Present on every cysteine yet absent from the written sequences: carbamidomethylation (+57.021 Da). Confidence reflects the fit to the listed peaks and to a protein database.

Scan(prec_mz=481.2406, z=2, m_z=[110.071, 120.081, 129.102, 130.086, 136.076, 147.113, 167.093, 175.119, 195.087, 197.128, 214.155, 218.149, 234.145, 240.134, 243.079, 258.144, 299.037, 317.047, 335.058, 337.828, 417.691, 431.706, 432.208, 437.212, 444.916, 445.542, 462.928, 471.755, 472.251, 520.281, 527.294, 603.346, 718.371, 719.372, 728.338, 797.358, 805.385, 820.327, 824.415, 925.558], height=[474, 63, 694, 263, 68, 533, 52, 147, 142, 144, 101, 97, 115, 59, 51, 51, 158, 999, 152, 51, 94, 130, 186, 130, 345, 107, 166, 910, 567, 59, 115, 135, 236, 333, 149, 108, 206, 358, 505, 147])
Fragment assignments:
147.113 → y1 +K
234.145 → y2 +S
824.415 → y7
195.087 → b2 +HG
437.212 → b4 +IE
728.338 → b6 +YQ
129.102 → y1-H2O
130.086 → y1-NH3
797.358 → b7-H2O
167.093 → a2
110.071 → immonium H
136.076 → immonium Y
Rank 1: HGIEYQSK [99%]
PTMs: none
Chemical formula: C42H64N12O14
Precursor mass error: +0.2 ppm
Protein's organism: Homo sapiens
Residues whose order the peaks leave open: I3-E4, Y5-Q6

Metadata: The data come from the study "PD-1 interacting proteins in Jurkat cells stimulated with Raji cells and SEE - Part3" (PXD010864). Sample species: Homo sapiens. Conditions of this sample: strain: Jurkat T cells with Raji B cells; material: cell lysate; extract: Strep-Tactin affinity purification of PD-1 complexes. Enzymatic digestion was performed using trypsin. Data acquired on Orbitrap Fusion Lumos. Multiply charged fragments may be listed at their singly charged m/z, since the data were charge-deconvoluted.